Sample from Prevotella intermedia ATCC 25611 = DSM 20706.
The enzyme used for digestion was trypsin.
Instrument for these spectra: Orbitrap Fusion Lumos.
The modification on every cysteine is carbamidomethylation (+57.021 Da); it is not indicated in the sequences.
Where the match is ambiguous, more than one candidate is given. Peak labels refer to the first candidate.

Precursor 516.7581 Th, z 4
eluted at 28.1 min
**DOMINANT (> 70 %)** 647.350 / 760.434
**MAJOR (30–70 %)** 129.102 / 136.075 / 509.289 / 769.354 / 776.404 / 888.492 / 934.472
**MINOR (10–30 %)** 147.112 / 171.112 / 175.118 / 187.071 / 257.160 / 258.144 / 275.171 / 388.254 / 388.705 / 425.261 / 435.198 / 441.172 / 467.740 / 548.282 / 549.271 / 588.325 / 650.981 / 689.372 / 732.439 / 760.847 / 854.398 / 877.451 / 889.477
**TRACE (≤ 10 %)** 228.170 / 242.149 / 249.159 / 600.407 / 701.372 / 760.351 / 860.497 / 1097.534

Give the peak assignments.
{"y1": 175.118, "y3": 425.261, "y4": 588.325, "y5": 689.372, "y6": 776.404, "y6++": 388.705, "y7": 877.451, "y8": 934.472, "y8++": 467.740, "y9": 1097.534, "y9++": 549.271, "y14++": 769.354, "y18+++": 650.981, "b2": 171.112, "y14-H2O++": 760.351, "y14-NH3++": 760.847, "int. PGNGD": 441.172, "imm. Y": 136.075}

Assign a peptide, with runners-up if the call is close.
1. LGEVKPGNGDYGTSTYHIR: high, 99%

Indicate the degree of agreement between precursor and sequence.
The error is -1.9 ppm, given a calculated m/z of 516.7591.

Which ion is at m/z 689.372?
m/z 689.372 is labelled y5, which refers to the last 5 residues (TYHIR), charge 1+.

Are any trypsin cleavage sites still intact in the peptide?
Zero missed sites.

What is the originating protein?
Cell surface protein (CUB97_10955, A0A2M8M4K3), residues 963 to 981 (not unique: other genes encoding it, 3).